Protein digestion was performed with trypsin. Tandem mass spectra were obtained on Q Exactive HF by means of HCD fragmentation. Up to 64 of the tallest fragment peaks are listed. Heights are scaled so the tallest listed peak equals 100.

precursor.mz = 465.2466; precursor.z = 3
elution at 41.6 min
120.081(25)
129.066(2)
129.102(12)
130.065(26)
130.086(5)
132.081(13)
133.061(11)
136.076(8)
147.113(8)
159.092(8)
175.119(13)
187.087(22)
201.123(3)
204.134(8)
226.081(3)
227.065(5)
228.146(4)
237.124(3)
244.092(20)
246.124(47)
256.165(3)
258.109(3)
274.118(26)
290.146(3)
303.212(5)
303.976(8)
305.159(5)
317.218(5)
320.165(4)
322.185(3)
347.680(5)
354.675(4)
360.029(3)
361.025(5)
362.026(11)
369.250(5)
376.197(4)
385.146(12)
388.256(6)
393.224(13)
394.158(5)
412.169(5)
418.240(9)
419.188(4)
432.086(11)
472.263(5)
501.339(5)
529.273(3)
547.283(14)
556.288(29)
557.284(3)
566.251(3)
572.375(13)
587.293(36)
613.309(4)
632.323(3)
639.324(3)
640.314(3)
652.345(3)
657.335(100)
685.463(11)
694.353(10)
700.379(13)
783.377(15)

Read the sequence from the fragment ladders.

Precursor: m/z 465.2466; charge: 3+; neutral mass: 1392.718 Da.

y-ion ladder, read starting at the C-terminus, from H2O plus a proton (19.018):
y1 147.113: +128.095 = K
y2 303.212: +156.099 = R
y3 418.240: +115.028 = possibly D
y4 547.283: +129.043 = E
y5 694.353: +147.070 = F
Last y ion to whole peptide (MH+): 699.37 = an open gap

Stepping through the b ions from the N-terminus, beginning from a proton (1.007):
b2 228.146: +227.139 = a gap, perhaps A + R, or L/I + N, or Q + V
b4 472.263: +244.117 = a gap, perhaps F + P, or L/I + M
b5 587.293: +115.030 = D
b6 700.379: +113.086 = L/I

Putting the steps together: <gap 227.139><gap 244.117>DLFE<gap 115.028>RK. This is not a full sequence. L = Leu or Ile.

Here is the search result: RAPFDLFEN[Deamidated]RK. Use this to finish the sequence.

- RA: calculated 227.138, observed 227.139
- PF: calculated 244.121, observed 244.117
- N[Deamidated]: calculated 115.027, observed 115.028
The peptide's calculated mass is 1392.715 Da.

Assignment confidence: 99%
Matched peaks:
| m/z | ion |
|---|---|
| 147.11 | y(1) |
| 303.21 | y(2) |
| 418.24 | y(3) |
| 547.28 | y(4) |
| 694.35 | y(5) |
| 347.68 | y(5)²⁺ |
| 228.15 | b(2) |
| 472.26 | b(4) |
| 587.29 | b(5) |
| 700.38 | b(6) |
| 129.10 | y(1)-H2O |
| 130.09 | y(1)-NH3 |
| 529.27 | y(4)-H2O |
| 120.08 | imm. F |